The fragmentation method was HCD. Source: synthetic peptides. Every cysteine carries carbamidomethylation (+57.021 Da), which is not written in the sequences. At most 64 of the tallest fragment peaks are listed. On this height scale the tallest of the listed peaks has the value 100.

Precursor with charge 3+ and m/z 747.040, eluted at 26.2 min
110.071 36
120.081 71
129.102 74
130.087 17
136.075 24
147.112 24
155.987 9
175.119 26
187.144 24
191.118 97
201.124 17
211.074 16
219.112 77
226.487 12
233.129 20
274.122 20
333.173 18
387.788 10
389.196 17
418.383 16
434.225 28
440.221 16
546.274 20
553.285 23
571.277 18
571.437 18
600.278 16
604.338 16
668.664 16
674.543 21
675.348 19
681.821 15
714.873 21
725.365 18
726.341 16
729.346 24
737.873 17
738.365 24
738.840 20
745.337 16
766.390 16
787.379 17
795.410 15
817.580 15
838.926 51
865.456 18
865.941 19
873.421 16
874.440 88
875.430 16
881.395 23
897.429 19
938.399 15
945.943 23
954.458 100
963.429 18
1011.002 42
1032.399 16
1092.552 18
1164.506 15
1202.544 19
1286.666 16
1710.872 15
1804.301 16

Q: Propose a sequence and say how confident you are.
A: {"AFLCASQLNEHQRIHTGEK": "firm"}

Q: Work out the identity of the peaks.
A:
147.112 → y1
333.173 → y3
434.225 → y4
571.277 → y5
795.410 → y13(2+)
838.926 → y14(2+)
874.440 → y15(2+)
954.458 → y16(2+)
1011.002 → y17(2+)
219.112 → b2
129.102 → y1-H2O
130.087 → y1-NH3
865.941 → y15-NH3(2+)
945.943 → y16-NH3(2+)
873.421 → b8-H2O
191.118 → a2
274.122 → int LC
110.071 → imm. H
120.081 → imm. F

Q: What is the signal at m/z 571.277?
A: The annotation at m/z 571.277 is y5, which stands for the last 5 residues (HTGEK), charge 1+.

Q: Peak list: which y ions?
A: y1, y3, y4, y5, y13, y14, y15, y16 and y17.